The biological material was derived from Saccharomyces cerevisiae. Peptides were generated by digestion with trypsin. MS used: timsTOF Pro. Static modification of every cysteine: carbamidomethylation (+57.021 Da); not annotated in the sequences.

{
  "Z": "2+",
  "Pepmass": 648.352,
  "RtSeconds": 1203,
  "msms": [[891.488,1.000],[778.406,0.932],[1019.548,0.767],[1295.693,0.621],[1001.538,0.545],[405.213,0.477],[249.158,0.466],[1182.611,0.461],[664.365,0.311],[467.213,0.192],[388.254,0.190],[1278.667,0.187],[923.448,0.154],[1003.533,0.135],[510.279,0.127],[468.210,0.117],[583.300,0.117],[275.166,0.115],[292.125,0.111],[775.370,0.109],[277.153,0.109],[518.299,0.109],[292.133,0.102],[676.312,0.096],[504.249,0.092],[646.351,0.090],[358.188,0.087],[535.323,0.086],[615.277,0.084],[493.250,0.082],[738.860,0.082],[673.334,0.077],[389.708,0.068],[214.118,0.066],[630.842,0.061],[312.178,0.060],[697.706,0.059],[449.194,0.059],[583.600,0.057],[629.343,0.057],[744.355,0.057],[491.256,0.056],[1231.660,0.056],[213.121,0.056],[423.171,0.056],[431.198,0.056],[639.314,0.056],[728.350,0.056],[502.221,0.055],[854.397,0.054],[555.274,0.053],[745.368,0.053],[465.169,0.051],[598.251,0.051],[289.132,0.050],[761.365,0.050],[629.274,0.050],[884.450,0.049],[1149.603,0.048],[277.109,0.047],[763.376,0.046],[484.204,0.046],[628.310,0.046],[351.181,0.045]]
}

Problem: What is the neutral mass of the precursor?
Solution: 1294.689 Da; that is (m/z − 1.00728) times 2.

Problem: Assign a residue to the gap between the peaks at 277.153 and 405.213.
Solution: A residue mass of 128.059, that of glutamine (Q), matches the observed gap of 128.060.

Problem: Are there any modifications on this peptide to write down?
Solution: The answer is no.

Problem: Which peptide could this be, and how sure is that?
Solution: LYQLNEFLGAK, confident, 99%

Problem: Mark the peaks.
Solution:
388.25	y_4
535.32	y_5
664.37	y_6
778.41	y_7
389.71	y_7++
891.49	y_8
1019.55	y_9
510.28	y_9++
1182.61	y_10
277.15	b_2
405.21	b_3
518.30	b_4
646.35	y_6-H2O
1001.54	y_9-H2O
583.30	y_10-NH3++
744.36	b_6-NH3
249.16	a_2
1295.69	parent

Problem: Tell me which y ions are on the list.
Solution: y4, y5, y6, y7, y8, y9 and y10.